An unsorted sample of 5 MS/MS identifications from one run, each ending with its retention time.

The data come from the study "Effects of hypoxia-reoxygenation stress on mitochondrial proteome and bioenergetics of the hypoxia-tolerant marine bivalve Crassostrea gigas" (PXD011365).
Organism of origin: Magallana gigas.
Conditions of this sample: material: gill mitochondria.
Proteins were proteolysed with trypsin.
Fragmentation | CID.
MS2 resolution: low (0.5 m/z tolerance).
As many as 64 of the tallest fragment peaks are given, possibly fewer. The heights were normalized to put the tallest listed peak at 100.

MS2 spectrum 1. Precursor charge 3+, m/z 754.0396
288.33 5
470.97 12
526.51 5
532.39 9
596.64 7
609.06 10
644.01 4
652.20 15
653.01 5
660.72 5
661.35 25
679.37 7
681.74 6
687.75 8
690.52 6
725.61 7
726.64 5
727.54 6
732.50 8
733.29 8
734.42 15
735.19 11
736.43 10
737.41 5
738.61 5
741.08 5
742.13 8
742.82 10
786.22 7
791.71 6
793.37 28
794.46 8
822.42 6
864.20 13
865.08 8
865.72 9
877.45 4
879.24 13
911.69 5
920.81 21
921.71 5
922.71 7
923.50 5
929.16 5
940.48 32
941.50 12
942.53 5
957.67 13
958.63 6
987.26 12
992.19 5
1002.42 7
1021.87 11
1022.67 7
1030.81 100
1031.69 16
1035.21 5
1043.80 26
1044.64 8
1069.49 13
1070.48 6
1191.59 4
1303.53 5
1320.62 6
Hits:
1) SLGYLRGPISFEFNM[+15.9949]DEIR: 0.99
Fragment annotation:
288.33 y2
470.97 y7²⁺ or b9-NH3²⁺
532.39 y4
609.06 y9²⁺
652.20 y10²⁺ or b12-H2O²⁺
661.35 y5-H2O or b12²⁺
679.37 y5
687.75 y17³⁺
690.52 b6
734.42 b13²⁺
793.37 y6
794.46 y6+i
864.20 y14²⁺
920.81 y15²⁺
922.71 b16²⁺
940.48 y7
941.50 y7+i
957.67 b9
958.63 b9+i
987.26 b17²⁺
1030.81 y17²⁺
1043.80 b18²⁺
1069.49 y8
1070.48 y8+i
1191.59 b11
1303.53 y10
1320.62 b12
RT: 71.6 min

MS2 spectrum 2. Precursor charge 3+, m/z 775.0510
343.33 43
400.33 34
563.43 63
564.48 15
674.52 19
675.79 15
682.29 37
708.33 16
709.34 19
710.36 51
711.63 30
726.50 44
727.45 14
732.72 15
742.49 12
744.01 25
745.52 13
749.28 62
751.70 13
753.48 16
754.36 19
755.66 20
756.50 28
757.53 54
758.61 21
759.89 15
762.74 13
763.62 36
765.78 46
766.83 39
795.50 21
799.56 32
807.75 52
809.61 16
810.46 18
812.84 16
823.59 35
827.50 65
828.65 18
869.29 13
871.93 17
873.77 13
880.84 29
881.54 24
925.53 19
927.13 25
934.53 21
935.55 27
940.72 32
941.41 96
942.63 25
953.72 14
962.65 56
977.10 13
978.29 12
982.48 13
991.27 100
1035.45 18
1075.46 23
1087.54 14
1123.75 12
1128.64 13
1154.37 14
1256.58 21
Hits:
1) QQLNEITPYLDGQLM[+15.9949]YGPAR: 0.99
Fragment annotation:
343.33 y3
400.33 y4
563.43 y5
564.48 y5+i
710.36 y6
726.50 b6
727.45 b6+i
749.28 y13²⁺
799.56 y14²⁺
807.75 b14²⁺
809.61 b7-H2O
810.46 b7-NH3
823.59 y7
827.50 b7
828.65 b7+i
934.53 y8-NH3
953.72 b16-H2O²⁺
962.65 b16²⁺
991.27 b17²⁺
1075.46 b19²⁺
1087.54 b9
1123.75 y10
RT: 66.7 min

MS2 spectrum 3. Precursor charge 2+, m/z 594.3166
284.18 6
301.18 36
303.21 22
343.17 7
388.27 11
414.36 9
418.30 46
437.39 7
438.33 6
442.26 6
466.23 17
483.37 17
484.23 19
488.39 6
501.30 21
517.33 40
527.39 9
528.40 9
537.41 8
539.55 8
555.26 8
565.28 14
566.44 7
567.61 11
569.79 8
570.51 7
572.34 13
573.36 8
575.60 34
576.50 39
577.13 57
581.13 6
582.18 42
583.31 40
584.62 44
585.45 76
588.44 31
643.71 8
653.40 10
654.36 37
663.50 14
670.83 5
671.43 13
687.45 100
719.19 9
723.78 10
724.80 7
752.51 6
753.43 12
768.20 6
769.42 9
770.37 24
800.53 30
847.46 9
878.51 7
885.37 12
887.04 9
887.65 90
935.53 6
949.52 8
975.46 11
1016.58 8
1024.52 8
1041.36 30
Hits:
1) NGESLVAVDGVK: 0.99
Fragment annotation:
284.18 b3-NH3
301.18 b3
303.21 y3
388.27 b4
418.30 y4
483.37 b5-H2O
484.23 b5-NH3
501.30 b5
517.33 y5
537.41 y11²⁺
570.51 y6-H2O
572.34 a6
585.45 precursor-H2O²⁺
588.44 y6
653.40 b7-H2O
654.36 b7-NH3
671.43 b7
687.45 y7
752.51 b8-H2O
753.43 b8-NH3
770.37 b8
800.53 y8
885.37 b9
887.65 y9
1016.58 y10
1024.52 b11-NH3
RT: 38.7 min

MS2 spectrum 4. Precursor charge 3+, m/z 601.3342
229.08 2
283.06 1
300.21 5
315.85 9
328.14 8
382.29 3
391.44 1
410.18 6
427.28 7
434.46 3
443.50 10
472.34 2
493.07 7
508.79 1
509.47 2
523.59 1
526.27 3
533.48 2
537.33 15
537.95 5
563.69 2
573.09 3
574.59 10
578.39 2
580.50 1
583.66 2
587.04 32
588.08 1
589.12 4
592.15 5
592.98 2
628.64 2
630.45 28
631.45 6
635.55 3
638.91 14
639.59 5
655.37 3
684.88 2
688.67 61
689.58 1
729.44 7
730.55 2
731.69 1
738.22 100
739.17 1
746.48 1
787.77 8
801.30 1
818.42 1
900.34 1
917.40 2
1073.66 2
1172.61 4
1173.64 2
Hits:
1) GGNVVVEYVRVPVGTTR: 0.99
Fragment annotation:
300.21 a4
315.85 y6²⁺
328.14 b4
427.28 b5
443.50 y8²⁺
493.07 y9²⁺
526.27 b6
537.33 b10²⁺
574.59 y10²⁺
587.04 b11²⁺
630.45 y6
631.45 y6+i
635.55 b12²⁺
638.91 y11²⁺
655.37 b7
684.88 b13²⁺
688.67 y12²⁺
729.44 y7
730.55 y7+i
738.22 y13²⁺
787.77 y14²⁺
818.42 b8
917.40 b9
1172.61 b11
1173.64 b11+i
RT: 51.5 min

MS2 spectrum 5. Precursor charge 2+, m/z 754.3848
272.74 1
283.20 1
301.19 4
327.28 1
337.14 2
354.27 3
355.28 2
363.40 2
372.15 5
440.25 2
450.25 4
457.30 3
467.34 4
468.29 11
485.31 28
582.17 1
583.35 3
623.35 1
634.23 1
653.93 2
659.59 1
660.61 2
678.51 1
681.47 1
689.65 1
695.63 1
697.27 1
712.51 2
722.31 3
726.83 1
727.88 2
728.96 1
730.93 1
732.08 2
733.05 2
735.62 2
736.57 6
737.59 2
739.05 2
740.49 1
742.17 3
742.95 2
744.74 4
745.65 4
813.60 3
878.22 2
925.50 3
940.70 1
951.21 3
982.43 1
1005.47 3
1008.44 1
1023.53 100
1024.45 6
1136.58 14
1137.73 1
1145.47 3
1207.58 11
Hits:
1) SNVALPLTEGYTDK: 0.99
Fragment annotation:
301.19 b3
354.27 b4-H2O
372.15 b4
457.30 a5
467.34 b5-H2O
468.29 b5-NH3
485.31 b5
583.35 y5
653.93 y12²⁺
712.51 y6
925.50 b9
1005.47 y9-H2O
1023.53 y9
1024.45 y9+i
1136.58 y10
1137.73 y10+i
1145.47 b11
1207.58 y11
RT: 51.3 min